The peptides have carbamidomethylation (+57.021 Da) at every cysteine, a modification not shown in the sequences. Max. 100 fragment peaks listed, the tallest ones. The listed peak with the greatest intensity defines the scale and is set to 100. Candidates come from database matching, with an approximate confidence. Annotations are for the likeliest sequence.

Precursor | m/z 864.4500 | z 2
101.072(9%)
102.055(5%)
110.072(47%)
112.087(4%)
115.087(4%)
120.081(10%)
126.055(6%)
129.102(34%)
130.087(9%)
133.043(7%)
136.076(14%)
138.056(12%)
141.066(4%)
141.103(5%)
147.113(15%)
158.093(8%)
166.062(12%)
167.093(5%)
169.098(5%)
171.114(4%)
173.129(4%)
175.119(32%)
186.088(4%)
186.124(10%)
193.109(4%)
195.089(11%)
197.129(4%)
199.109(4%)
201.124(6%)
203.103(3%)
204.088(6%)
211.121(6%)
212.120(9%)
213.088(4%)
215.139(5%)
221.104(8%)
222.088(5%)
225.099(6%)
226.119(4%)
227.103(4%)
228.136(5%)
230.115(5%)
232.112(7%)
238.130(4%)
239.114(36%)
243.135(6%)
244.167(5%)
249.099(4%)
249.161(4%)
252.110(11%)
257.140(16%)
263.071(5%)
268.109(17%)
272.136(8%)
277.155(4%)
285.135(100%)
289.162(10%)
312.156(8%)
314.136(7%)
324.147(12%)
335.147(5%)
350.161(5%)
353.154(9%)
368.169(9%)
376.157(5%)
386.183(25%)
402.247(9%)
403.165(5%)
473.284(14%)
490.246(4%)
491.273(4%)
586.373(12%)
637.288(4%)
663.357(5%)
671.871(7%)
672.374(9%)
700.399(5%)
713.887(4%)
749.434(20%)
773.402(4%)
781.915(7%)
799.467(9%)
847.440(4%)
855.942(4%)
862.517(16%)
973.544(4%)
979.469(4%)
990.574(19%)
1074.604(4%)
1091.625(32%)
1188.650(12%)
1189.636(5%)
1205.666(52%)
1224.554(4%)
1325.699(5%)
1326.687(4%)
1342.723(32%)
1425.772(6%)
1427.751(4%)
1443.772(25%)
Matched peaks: y1 = 175.119; y2 = 289.162; y3 = 402.247; y4 = 473.284; y5 = 586.373; y6 = 749.434; y7 = 862.517; y8 = 990.574; y9 = 1091.625; y10 = 1205.666; y11 = 1342.723; y11²⁺ = 671.871; y12 = 1443.772; b2 = 285.135; b3 = 386.183; b5 = 637.288; b8 = 979.469; b8²⁺ = 490.246; y1-NH3 = 158.093; y2-NH3 = 272.136; y8-NH3 = 973.544; y9-NH3 = 1074.604; y10-NH3 = 1188.650; y11-NH3 = 1325.699; y11-NH3²⁺ = 663.357; y12-H2O = 1425.772; y13-H2O²⁺ = 781.915; b3-H2O = 368.169; a2 = 257.140; parent-NH3²⁺ = 855.942; internal-HT-CO = 211.121; internal-HT-H2O = 221.104; internal-LN = 228.136; internal-TQ = 230.115; internal-HT = 239.114; internal-LY-CO = 249.161; internal-HN = 252.110; internal-LY = 277.155; immonium Q = 101.072; immonium H = 110.072; immonium R-NH3 = 112.087; immonium F = 120.081; immonium Y = 136.076; y11²⁺ M+1 = 672.374
Assignment: FHTHNTQLYLALNR [firm, 99%]
Modifications: none | Calculated mass: 1726.8903 Da | Precursor mass error: -2.8 ppm | Share of listed intensity explained: 65% | Bond coverage: 12 of 13 | Protein match: Nuclear pore membrane glycoprotein 210-like (NUP210L, Q5VU65) | Order not fixed by the main ion series: F1-H2

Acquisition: The sample was obtained from Homo sapiens. Conditions of this sample: material: ejaculated spermatozoa. Cleavage enzyme: trypsin. Fragmented using HCD.